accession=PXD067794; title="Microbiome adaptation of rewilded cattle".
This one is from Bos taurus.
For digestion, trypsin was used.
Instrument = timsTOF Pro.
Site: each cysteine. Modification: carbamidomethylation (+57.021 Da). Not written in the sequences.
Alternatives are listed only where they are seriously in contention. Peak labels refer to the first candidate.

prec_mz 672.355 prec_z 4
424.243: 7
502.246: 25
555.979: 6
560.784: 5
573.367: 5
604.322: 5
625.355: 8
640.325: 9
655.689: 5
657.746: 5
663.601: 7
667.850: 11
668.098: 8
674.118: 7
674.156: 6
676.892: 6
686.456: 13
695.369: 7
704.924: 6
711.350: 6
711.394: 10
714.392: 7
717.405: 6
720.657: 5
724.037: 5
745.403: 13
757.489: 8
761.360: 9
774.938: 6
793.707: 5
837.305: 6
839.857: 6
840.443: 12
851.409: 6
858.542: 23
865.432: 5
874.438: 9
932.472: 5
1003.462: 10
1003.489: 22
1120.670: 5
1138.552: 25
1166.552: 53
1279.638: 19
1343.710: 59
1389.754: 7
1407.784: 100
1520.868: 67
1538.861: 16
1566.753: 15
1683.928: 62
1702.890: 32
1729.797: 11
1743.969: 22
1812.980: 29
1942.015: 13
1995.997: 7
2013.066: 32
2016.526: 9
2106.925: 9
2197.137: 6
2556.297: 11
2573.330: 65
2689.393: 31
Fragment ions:
y5	573.37
y6 +I	686.46
y7 +A	757.49
y8 +T	858.54
y10 +YV	1120.67
y11(2+) +E	625.36
y13 +GT	1407.78
y14 +L	1520.87
y15 +Y	1683.93
y16 +E	1812.98
y17 +E	1942.02
y23	2573.33
b7	745.40
b8 +E	874.44
b9 +E	1003.49
b9(2+)	502.25
b10 +Y	1166.55
b11 +L	1279.64
b11(2+)	640.33
b14 +GTE	1566.75
b15 +Y	1729.80
y13-H2O	1389.75
y23-NH3	2556.30
a7	717.41
a10	1138.55
precursor-H2O(4+)	667.85
precursor-NH3(4+)	668.10
precursor(2+)	1343.71
Potential peptides:
1. LGGRPTYEEYLGTEYVTAIANLKK (99%)
Chemical formula: C122H192N30O38
Calculated mass: 2685.4014 Da
Explained intensity: 67%
Backbone bonds with an ion: 13 of 23
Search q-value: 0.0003
Precursor neutral mass: 2685.391 Da
Order not shown by the fragments: G2-Y7, G12-T13, A20-K24